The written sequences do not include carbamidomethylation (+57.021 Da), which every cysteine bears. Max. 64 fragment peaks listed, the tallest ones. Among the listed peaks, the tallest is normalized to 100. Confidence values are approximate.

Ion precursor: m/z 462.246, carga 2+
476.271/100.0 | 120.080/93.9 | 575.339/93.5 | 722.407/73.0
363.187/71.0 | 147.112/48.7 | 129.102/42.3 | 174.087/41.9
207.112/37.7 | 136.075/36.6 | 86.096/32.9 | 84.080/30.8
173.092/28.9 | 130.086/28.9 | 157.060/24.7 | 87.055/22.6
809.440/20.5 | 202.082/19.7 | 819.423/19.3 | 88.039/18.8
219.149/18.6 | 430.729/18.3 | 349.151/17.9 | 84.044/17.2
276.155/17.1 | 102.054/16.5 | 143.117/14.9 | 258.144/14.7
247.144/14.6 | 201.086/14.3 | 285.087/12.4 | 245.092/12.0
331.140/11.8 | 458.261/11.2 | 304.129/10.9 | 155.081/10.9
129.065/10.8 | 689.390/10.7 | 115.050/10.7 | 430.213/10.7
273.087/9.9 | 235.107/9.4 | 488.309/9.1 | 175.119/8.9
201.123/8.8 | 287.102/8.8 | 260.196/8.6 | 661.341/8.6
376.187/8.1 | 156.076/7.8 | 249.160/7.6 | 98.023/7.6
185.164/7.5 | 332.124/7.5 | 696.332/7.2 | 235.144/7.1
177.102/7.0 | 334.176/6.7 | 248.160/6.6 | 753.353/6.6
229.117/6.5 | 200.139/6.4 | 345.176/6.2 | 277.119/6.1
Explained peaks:
y1: 147.112
y2: 276.155
y3: 363.187
y4: 476.271
y5: 575.339
y6: 722.407
y7: 809.440
b2: 202.082
b3: 349.151
y1-H2O: 129.102
y1-NH3: 130.086
y2-H2O: 258.144
y3-H2O: 345.176
y4-H2O: 458.261
b3-H2O: 331.140
b3-NH3: 332.124
b4-H2O: 430.213
a1: 87.055
a2: 174.087
internal-LS: 201.123
internal-SF-CO: 207.112
internal-FV-CO: 219.149
internal-SF: 235.107
internal-FV: 247.144
internal-SFV: 334.176
immonium E-H2O: 84.044
immonium K-NH3: 84.080
immonium L/I: 86.096
immonium E: 102.054
immonium F: 120.080
Call: NSFVLSEK
How sure: very high
Modified residues: none
Molecular formula: C41H66N10O14
Intensity explained: 70%
Bonds covered: 7 of 7
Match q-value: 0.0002
From protein: S1 motif domain-containing protein (KIW84_065128, A0A9D4WEK3)
Protein positions: 375-382
Species: Pisum sativum
Measured neutral mass: 922.477 Da

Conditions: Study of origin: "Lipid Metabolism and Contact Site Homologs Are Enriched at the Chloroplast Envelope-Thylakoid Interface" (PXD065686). The sample originates from Lathyrus oleraceus. Recorded for this sample: material: chloroplast membrane fraction; extract: sucrose gradient membrane fraction, in-gel tryptic digest. Digestion: trypsin. Source instrument: Orbitrap Eclipse.